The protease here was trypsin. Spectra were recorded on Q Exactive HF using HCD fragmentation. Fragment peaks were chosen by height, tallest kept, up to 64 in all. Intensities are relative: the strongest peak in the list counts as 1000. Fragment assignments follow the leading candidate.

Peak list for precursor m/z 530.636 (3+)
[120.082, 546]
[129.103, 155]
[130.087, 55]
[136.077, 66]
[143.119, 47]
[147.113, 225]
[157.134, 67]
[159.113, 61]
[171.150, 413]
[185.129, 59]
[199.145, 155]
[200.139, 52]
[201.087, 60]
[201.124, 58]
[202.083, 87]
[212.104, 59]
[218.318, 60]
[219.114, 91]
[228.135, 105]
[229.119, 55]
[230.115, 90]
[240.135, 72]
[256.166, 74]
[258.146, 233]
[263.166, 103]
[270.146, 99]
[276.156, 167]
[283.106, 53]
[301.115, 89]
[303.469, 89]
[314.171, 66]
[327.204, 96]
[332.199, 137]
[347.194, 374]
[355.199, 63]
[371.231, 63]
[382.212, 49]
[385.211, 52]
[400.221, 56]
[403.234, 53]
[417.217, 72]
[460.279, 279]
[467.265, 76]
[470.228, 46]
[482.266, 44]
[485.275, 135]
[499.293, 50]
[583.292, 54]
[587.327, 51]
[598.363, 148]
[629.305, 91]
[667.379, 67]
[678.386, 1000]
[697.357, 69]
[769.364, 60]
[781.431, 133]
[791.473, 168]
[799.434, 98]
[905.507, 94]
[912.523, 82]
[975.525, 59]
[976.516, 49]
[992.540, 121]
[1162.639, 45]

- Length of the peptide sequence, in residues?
  The peptide has 15 residues.

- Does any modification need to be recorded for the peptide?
  No modification to report.

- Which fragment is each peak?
  y1 +K 147.113; y2 +E 276.156; y3 +A 347.194; y4 +L 460.279; y6 +FA 678.386; y7 +L 791.473; y8 +N 905.507; y9 +S 992.540; y11 +GL 1162.639; b2 +VV 199.145; b3 +Q 327.204; b5 +TG 485.275; b6 +L 598.363; b8 +SN 799.434; b9 +L 912.523; y1-H2O 129.103; y1-NH3 130.087; y2-H2O 258.146; y9-NH3 975.525; b5-H2O 467.265; b7-H2O 667.379; b8-H2O 781.431; a2 171.150; int(AL-CO) 157.134; int(AL) 185.129; int(VQ-CO) 200.139; int(AE) 201.087; int(LS) 201.124; int(SN) 202.083; int(QT-H2O) 212.104; int(FA) 219.114; int(VQ) 228.135; int(QT) 230.115; int(ALA) 256.166; int(LAE) 314.171; int(LFA) 332.199; int(ALAE) 385.211; int(QTGL) 400.221; int(FALA) 403.234; imm. F 120.082

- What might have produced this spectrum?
  VVQTGLSNLFALAEK (99%)

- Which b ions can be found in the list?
  b2, b3, b5, b6, b8 and b9.